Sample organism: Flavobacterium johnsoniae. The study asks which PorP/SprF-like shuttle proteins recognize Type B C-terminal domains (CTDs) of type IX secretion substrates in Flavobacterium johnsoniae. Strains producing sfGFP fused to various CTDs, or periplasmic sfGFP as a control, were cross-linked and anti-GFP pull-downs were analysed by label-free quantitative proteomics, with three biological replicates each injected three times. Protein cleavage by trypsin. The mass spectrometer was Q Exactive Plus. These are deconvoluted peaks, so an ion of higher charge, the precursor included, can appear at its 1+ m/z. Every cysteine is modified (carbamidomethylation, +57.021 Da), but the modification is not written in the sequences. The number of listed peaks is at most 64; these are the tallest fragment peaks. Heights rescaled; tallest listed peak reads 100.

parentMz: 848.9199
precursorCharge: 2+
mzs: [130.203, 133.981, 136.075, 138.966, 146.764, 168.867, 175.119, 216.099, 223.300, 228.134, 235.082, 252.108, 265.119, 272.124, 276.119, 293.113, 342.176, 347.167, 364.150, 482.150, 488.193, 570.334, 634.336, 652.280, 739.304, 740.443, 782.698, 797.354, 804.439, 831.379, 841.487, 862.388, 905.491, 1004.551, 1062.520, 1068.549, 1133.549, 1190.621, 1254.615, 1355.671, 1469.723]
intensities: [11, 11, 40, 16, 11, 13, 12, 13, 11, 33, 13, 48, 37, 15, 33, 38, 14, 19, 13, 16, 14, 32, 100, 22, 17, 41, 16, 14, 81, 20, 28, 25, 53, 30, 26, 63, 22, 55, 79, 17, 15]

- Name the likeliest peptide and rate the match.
  INNTGEYTGIGAM(ox)IAR (prob. 0.99)

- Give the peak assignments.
  634.336 (y(6)); 804.439 (y(8)); 1254.615 (y(12)); 1068.549 (y(10)); 1190.621 (y(12)-CH4SO); 905.491 (y(9)); 740.443 (y(8)-CH4SO); 136.075 (Imm-Y); 293.113 (internal EY); 265.119 (internal YT); 228.134 (b(2)); 570.334 (y(6)-CH4SO); 1004.551 (y(10)-CH4SO); 841.487 (y(9)-CH4SO); 1355.671 (y(13)); 1469.723 (y(14)); 342.176 (b(3)); 216.099 (internal NT); 175.119 (y(1))

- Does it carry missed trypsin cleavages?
  The peptide contains none.

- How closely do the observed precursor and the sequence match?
  +0.1 ppm, based on a calculated m/z of 848.9198.

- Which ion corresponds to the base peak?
  The annotation at m/z 634.336 is y(6), which stands for the last 6 residues (GAMIAR), charge 1+.

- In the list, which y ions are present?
  y1, y6, y8, y9, y10, y12, y13 and y14.